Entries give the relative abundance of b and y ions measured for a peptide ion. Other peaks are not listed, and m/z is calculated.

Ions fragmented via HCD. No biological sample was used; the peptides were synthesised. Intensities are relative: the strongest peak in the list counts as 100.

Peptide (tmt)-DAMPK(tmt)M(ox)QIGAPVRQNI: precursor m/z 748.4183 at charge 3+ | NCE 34
345.197	100 = b1
547.275	100 = b3
501.296	83 = b5 2+
854.484	83 = y8
416.234	67 = b2
726.426	50 = y6
759.415	50 = b10 2+
638.843	33 = b7 2+
967.568	33 = y9
574.814	17 = b6 2+
695.385	17 = b8 2+
723.896	17 = b9 2+
848.990	17 = y13 2+
1095.627	17 = y10

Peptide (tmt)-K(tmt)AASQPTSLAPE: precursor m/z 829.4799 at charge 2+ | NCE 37
245.113	100 = y2
615.366	71 = b8 2+
571.850	65 = b7 2+
944.593	45 = b5
587.428	20 = b1
816.534	17 = b4
729.502	14 = b3
671.908	11 = b9 2+
1229.725	10 = b8
521.326	8 = b6 2+
658.465	8 = b2
316.150	7 = y3
707.427	5 = b10 2+
1342.809	5 = b9
1142.693	4 = b7
1413.847	4 = b10
148.060	3 = y1

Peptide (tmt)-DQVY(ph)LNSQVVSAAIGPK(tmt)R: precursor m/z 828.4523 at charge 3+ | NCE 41
572.324	100 = b3
345.197	76 = b1
815.354	72 = b4
473.256	66 = b2
1028.641	54 = y8
1127.710	40 = y9
928.438	33 = b5
686.451	32 = y4
175.119	30 = y1
1042.481	21 = b6
870.572	20 = y6
941.609	18 = y7
799.535	17 = y5
1226.778	16 = y10
514.824	15 = y8 2+
564.359	13 = y9 2+
343.729	12 = y4 2+
613.893	10 = y10 2+
629.430	9 = y3
471.308	8 = y7 2+
400.271	7 = y5 2+
435.790	6 = y6 2+
721.438	6 = y12 2+
1129.513	6 = b7
1555.912	6 = y13
315.218	5 = y3 2+
835.002	4 = y14 2+
1441.869	4 = y12
677.922	3 = y11 2+
778.460	3 = y13 2+
1257.571	3 = b8
1354.837	3 = y11
1668.996	3 = y14

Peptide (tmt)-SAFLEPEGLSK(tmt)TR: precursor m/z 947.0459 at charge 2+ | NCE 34
777.434	100 = b5
1116.657	92 = y8
535.308	67 = b3
648.392	52 = b4
388.239	50 = b2
317.202	34 = b1
890.562	31 = y6
558.832	24 = y8 2+
1245.700	20 = y9
175.119	17 = y1
1358.784	15 = y10
1003.530	10 = b7
859.990	9 = b12 2+
720.457	8 = y4
1505.853	8 = y11
623.354	5 = y9 2+
753.430	5 = y11 2+
788.948	5 = y12 2+
445.785	4 = y6 2+
633.424	4 = y3
809.466	4 = b11 2+
1576.890	4 = y12
276.167	3 = y2
833.541	3 = y5
874.487	3 = b6
1019.605	3 = y7
1060.551	2 = b8
1173.635	2 = b9

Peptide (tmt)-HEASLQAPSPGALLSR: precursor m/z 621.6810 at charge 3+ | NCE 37
897.515	100 = y9
713.430	62 = y7
654.341	60 = b4
767.425	38 = b5
357.219	35 = y7 2+
327.674	31 = b4 2+
895.484	30 = b6
616.378	27 = y6
175.119	26 = y1
567.309	22 = b3
968.552	22 = y10
448.245	21 = b6 2+
800.462	21 = y8
496.272	19 = b2
367.229	17 = b1
284.158	16 = b3 2+
966.521	12 = b7
384.216	8 = b5 2+
248.639	7 = b2 2+
483.764	7 = b7 2+
488.319	7 = y4
559.356	7 = y5
449.261	5 = y9 2+
262.151	4 = y2
684.386	4 = y14 2+
1096.611	4 = y11
400.735	3 = y8 2+
624.333	2 = b10 2+
652.843	2 = b11 2+

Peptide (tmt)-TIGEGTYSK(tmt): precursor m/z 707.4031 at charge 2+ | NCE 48
331.218	100 = b1
463.308	31 = y2
376.276	30 = y1
444.302	23 = b2
501.323	21 = b3
630.366	20 = b4
626.371	15 = y3
687.387	13 = b5
784.440	10 = y5
788.435	9 = b6
970.504	7 = y7
727.419	5 = y4
913.483	2 = y6
1038.531	2 = b8
1083.588	2 = y8
951.498	1 = b7

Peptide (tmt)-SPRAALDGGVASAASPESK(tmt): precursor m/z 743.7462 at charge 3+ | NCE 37
689.403	100 = y4
470.774	92 = b7 2+
656.365	64 = b12 2+
463.308	52 = y2
612.849	49 = b11 2+
691.883	44 = b13 2+
345.205	39 = y4 2+
776.435	39 = y5
577.330	33 = b10 2+
727.402	33 = b14 2+
592.350	24 = y3
847.472	20 = y6
376.276	17 = y1
527.796	17 = b9 2+
770.918	17 = b15 2+
940.541	10 = b7
388.721	9 = y5 2+
918.509	8 = y7
1005.541	8 = y8
317.202	6 = b1
1054.584	5 = b9
1076.578	5 = y9
1153.653	4 = b10
1289.690	4 = y12
285.682	3 = b3 2+
413.261	3 = b6 2+
499.285	3 = b8 2+
1224.690	3 = b11
356.719	2 = b5 2+
1311.722	2 = b12
1382.759	2 = b13
1453.796	2 = b14
570.356	1 = b3
825.514	1 = b6
957.018	1 = y18 2+
1540.828	1 = b15

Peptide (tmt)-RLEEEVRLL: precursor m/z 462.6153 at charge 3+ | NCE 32
443.745	100 = b5 2+
500.355	71 = y4
629.398	52 = y5
493.279	40 = b6 2+
758.441	40 = y6
314.703	34 = b3 2+
379.224	33 = b4 2+
444.245	32 = y7 2+
132.102	23 = y1
401.287	19 = y3
193.639	16 = b1 2+
245.186	15 = y2
887.483	10 = y7
315.203	8 = y5 2+
379.724	8 = y6 2+
1000.567	5 = y8
250.181	4 = b2 2+
571.330	4 = b7 2+
250.681	1 = y4 2+

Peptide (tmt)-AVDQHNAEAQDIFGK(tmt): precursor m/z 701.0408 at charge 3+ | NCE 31
704.836	100 = b11 2+
580.366	68 = y3
547.775	66 = b8 2+
447.735	58 = b6 2+
583.294	45 = b9 2+
483.254	43 = b7 2+
433.297	37 = y2
808.477	35 = y5
515.303	32 = b3
693.450	26 = y4
1007.572	23 = y7
643.361	22 = b4
936.535	22 = y6
647.323	20 = b10 2+
761.378	20 = b12 2+
390.714	18 = b5 2+
780.420	14 = b5
1136.615	14 = y8
376.276	12 = y1
1207.652	9 = y9
834.913	5 = b13 2+
894.463	5 = b6
1321.695	5 = y10
965.500	3 = b7
1165.580	3 = b9
729.881	2 = y11 2+
1094.543	2 = b8

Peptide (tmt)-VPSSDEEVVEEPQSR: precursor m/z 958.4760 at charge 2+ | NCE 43
487.262	100 = y4
329.239	75 = b1
175.119	28 = y1
616.305	22 = y5
844.416	13 = y7
973.468	12 = b7
1072.527	11 = y9
262.151	10 = y2
1201.570	10 = y10
943.484	9 = y8
715.382	8 = b5
745.348	8 = y6
1587.713	5 = y14
390.210	3 = y3
513.323	3 = b3
600.355	2 = b4
1490.661	2 = y13
422.712	1 = y7 2+
426.291	1 = b2
1300.647	1 = b10
1316.596	1 = y11
1403.629	1 = y12

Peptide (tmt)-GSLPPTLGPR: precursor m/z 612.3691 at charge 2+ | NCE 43
487.308	100 = b3
374.224	67 = b2
737.430	30 = y7
175.119	22 = y1
287.192	15 = b1
329.193	11 = y3
782.461	11 = b6
272.172	9 = y2
442.277	9 = y4
640.378	9 = y6
584.361	7 = b4
369.219	4 = y7 2+
850.515	4 = y8
937.547	3 = y9
543.325	2 = y5
895.545	2 = b7
952.567	2 = b8

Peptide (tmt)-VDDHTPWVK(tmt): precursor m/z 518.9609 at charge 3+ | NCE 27
379.742	100 = y4 2+
399.203	51 = b5 2+
758.476	45 = y4
475.344	32 = y2
348.679	28 = b4 2+
797.399	28 = b5
376.276	24 = y1
696.351	15 = b4
661.423	14 = y3
559.292	13 = b3
430.266	12 = y5 2+
444.266	8 = b2
540.769	6 = b7 2+
590.303	3 = b8 2+
331.215	2 = y3 2+
447.730	2 = b6 2+
859.524	2 = y5
556.309	1 = y7 2+

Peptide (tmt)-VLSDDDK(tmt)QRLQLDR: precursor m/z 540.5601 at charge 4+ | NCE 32
662.374	100 = b13 3+
505.956	87 = b9 3+
429.268	78 = y8 3+
467.611	77 = y9 3+
644.382	52 = b4
175.119	48 = y1
759.409	29 = b5
874.436	24 = b6
616.350	15 = b7 2+
611.001	12 = y13 3+
329.239	10 = b1
531.289	9 = y4
586.337	8 = b11 3+
442.323	7 = b2
403.230	6 = y3
680.380	6 = b8 2+
915.997	6 = y13 2+
624.031	5 = b12 3+
529.355	4 = b3
290.146	2 = y2
464.770	2 = y7 2+
543.651	2 = b10 3+
544.295	2 = y11 3+
573.306	2 = y12 3+
758.426	2 = y10 2+
859.455	2 = y12 2+
400.741	1 = y6 2+
700.912	1 = y9 2+